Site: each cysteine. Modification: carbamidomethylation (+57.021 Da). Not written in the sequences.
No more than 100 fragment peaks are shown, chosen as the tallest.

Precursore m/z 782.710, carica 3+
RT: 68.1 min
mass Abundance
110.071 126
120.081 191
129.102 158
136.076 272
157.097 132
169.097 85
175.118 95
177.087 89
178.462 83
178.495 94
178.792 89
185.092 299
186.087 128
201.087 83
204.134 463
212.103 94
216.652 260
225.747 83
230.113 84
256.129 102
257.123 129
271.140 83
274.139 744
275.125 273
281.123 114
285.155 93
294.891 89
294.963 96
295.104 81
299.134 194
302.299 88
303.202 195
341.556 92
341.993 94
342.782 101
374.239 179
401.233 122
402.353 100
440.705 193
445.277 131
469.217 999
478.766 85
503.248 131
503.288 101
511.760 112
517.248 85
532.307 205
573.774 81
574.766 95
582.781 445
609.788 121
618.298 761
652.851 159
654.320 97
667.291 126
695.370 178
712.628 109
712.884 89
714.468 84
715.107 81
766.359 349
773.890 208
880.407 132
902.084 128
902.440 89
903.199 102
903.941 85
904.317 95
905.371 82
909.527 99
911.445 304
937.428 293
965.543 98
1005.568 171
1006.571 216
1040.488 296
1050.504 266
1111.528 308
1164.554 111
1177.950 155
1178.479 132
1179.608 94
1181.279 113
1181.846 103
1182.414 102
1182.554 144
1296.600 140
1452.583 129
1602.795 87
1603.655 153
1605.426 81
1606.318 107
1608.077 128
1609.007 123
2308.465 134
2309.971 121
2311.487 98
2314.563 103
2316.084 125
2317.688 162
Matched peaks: {"y2": 204.134, "y3": 303.202, "y4": 374.239, "y5": 445.277, "y6": 532.307, "y7": 695.370, "y9": 911.445, "y10": 1040.488, "y11": 1111.528, "y12": 1182.554, "y13": 1296.600, "b2": 275.125, "b5": 667.291, "b6": 766.359, "b7": 880.407, "b7++": 440.705, "b8": 937.428, "b8++": 469.217, "b9": 1050.504, "b10": 1164.554, "b10++": 582.781, "b11++": 618.298, "y1-H2O": 129.102, "b9-NH3++": 517.248, "b10-H2O++": 573.774, "b11-NH3++": 609.788, "int(VG)": 157.097, "int(NA)": 186.087, "int(AE)": 201.087, "int(QT-H2O)": 212.103, "int(QT)": 230.113, "int(NAA)": 257.123, "int(VNG)": 271.140, "int(NGL)": 285.155, "imm H": 110.071, "imm Y": 136.076}
Best candidate: HHQTYVNGLNAAEESYSAAVGK
Conf.: 0.99
Modified residues: none
Elemental formula: C101H152N30O35
Theoretical neutral mass: 2345.1036 Da
Cleavages seen: 16 of 21
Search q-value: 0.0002
Neutral mass: 2345.108 Da

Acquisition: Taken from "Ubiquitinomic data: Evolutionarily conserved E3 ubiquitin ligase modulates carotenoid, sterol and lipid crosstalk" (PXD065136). Species: Phaffia rhodozyma. Sample conditions: strain: CBS 6938; genotype: wild type; material: cells; time: 12 h culture; extract: K-ε-GG ubiquitin remnant peptide enrichment. Digestion protease: trypsin. These are HCD spectra acquired on Q Exactive HF-X.